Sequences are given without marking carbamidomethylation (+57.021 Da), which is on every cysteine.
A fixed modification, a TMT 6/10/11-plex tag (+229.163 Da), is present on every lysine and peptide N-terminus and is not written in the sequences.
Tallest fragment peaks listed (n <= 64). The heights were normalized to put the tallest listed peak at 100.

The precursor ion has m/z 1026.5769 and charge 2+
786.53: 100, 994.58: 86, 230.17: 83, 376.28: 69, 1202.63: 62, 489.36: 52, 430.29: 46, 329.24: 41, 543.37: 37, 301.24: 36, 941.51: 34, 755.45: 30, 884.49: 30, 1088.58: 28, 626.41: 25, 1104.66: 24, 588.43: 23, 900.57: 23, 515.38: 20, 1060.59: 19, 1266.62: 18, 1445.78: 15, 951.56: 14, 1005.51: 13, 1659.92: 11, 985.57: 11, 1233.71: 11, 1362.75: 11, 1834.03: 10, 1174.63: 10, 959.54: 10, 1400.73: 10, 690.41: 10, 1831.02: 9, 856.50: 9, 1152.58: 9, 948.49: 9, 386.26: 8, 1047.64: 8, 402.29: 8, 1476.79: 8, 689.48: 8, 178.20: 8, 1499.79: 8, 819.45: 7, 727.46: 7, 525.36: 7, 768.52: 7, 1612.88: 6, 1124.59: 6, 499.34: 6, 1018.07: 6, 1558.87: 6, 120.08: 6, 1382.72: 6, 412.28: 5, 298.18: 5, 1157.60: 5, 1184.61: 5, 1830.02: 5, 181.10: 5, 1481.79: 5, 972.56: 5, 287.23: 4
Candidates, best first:
  VTLM(ox)EEGFNPTVIK | high
Calculated monoisotopic mass: 2051.1379 Da; Matched intensity: 86%; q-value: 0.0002; Source protein: Long-chain fatty acid transport protein 2 (Slc27a2, O35488); Location: 576-589; Precursor neutral mass: 2051.139 Da
Peak assignments:
786.53: 100 "y5", 994.58: 86 "precursor-CH4SO 2+", 230.17: 83 "whole tag", 376.28: 69 "y1", 1202.63: 62 "b9-CH4SO", 489.36: 52 "y2", 430.29: 46 "b2", 329.24: 41 "b1", 543.37: 37 "b3", 301.24: 36 "a1", 941.51: 34 "b7-CH4SO", 755.45: 30 "b5-CH4SO", 884.49: 30 "b6-CH4SO", 1088.58: 28 "b8-CH4SO", 626.41: 25 "b4-CH4SO", 1104.66: 24 "y8", 588.43: 23 "y3", 900.57: 23 "y6", 515.38: 20 "a3", 1060.59: 19 "none", 1266.62: 18 "b9", 1445.78: 15 "y11-CH4SO", 951.56: 14 "none", 1005.51: 13 "b7", 1659.92: 11 "y13-CH4SO", 985.57: 11 "none", 1233.71: 11 "y9", 1362.75: 11 "y10", 1834.03: 10 "none", 1174.63: 10 "none", 959.54: 10 "none", 1400.73: 10 "b11-CH4SO", 690.41: 10 "b4", 1831.02: 9 "none", 856.50: 9 "none", 1152.58: 9 "b8", 948.49: 9 "b6", 386.26: 8 "none", 1047.64: 8 "y7", 402.29: 8 "a2", 1476.79: 8 "none", 689.48: 8 "y4", 178.20: 8 "none", 1499.79: 8 "b12-CH4SO", 819.45: 7 "b5", 727.46: 7 "none", 525.36: 7 "b3-H2O", 768.52: 7 "y5-H2O", 1612.88: 6 "b13-CH4SO", 1124.59: 6 "a8", 499.34: 6 "none", 1018.07: 6 "precursor-NH3 2+", 1558.87: 6 "y12-CH4SO", 120.08: 6 "Imm-F", 1382.72: 6 "none", 412.28: 5 "b2-H2O", 298.18: 5 "int PTV", 1157.60: 5 "none", 1184.61: 5 "none", 1830.02: 5 "none", 181.10: 5 "none", 1481.79: 5 "none", 972.56: 5 "none", 287.23: 4 "none"

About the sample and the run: Biological source: Mus musculus. Experimental condition: run type: fraction series; material: liver; genotype: Hlcs floxed; time: 24 h fasted; tmt mix: eGFP-injected control and iCre-injected Hlcs liver knockout; fraction: 6. Digestion enzyme: trypsin. The fragmentation method was HCD, and the measurements were made on Orbitrap Fusion Lumos.